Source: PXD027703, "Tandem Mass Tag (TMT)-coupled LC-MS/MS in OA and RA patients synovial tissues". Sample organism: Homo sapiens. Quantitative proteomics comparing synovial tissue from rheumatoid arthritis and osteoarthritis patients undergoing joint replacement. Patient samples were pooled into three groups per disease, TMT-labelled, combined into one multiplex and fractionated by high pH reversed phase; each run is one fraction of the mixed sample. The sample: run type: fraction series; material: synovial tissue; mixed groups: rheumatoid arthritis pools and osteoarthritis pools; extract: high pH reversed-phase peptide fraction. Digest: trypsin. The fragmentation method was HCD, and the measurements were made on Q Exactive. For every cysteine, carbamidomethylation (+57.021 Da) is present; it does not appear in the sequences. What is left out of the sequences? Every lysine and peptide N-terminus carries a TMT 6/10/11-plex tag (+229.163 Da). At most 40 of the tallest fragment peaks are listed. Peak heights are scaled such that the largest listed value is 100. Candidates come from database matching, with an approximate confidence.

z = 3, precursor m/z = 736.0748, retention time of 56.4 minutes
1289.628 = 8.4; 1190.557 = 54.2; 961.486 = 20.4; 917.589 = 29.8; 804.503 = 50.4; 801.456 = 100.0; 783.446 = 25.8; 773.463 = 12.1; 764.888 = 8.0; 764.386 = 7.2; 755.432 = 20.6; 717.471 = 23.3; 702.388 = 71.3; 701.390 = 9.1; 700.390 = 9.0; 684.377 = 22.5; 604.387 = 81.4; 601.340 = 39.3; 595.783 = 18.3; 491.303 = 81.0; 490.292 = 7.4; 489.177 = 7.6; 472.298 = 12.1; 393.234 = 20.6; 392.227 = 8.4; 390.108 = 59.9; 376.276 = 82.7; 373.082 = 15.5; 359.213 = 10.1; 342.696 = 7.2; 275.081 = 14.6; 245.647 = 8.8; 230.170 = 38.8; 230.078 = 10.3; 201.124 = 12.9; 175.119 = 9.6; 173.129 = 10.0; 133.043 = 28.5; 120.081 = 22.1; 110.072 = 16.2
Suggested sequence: ELETVCNDVLSLLDK (prob. 99%)
Modified residues: only the fixed ones | Theoretical neutral mass: 2205.1968 Da | Error: +2.6 ppm | Intensity explained: 83% | Backbone bonds with an ion: 13 of 14 | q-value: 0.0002 | Protein match: 14-3-3 protein eta (YWHAH, Q04917) | Protein positions: 92-106 | Measured neutral mass: 2205.203 Da | Stretches of unproven order: N7-D8
Annotation: 801.46 b5, 376.28 y1, 604.39 y3, 491.30 y2, 702.39 b4, 390.11 int(CND), 1190.56 b8, 804.50 y5, 601.34 b3, 230.17 intact tag, 917.59 y6, 133.04 immonium C(cam), 783.45 b5-H2O, 717.47 y4, 684.38 b4-H2O, 961.49 b6, 275.08 int(CN), 201.12 int(TV), 472.30 b2, 773.46 a5, 230.08 int(ND), 359.21 b1, 173.13 int(TV-CO), 1289.63 b9, 489.18 int(VCND)